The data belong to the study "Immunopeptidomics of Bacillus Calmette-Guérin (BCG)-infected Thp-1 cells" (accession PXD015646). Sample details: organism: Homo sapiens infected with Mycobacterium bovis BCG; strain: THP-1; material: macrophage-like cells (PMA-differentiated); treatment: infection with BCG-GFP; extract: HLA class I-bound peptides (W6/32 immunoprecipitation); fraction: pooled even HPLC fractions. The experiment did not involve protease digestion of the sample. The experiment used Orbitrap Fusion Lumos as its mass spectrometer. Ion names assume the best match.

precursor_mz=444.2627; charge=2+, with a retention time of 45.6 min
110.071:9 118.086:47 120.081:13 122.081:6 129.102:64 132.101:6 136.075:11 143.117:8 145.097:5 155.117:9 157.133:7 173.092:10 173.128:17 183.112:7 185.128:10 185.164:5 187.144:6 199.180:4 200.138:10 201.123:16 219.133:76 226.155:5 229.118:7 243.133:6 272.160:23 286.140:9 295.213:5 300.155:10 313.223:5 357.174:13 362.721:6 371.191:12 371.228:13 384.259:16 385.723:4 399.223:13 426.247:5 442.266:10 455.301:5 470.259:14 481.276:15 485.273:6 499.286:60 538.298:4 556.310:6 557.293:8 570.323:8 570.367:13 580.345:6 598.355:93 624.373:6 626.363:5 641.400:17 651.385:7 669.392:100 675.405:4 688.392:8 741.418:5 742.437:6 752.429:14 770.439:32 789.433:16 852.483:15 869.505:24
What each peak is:
ion	m/z
y1 +V	118.086
y2 +T	219.133
y7	688.392
b2 +KA	200.138
b3 +L	313.223
b4 +A	384.259
b5 +D	499.286
b6 +V	598.355
b7 +A	669.392
b8 +T	770.439
b8^2+	385.723
y2-18	201.123
y3-18	272.160
y4-18	371.228
y6-18	557.293
y8-18	741.418
b2-17	183.112
b3-18	295.213
b5-18	481.276
b6-18	580.345
b7-18	651.385
b8-18	752.429
a7	641.400
AT-28 internal	145.097
AL-28 internal	157.133
AT internal	173.092
AL internal	185.128
ADV internal	286.140
LAD internal	300.155
ADVA internal	357.174
ALAD internal	371.191
LADV internal	399.223
Top hit: KALADVATV - 99%
Theoretical neutral mass: 886.5124 Da
Matched intensity: 67%
Backbone bonds with an ion: 7 of 8
Measured neutral mass: 886.511 Da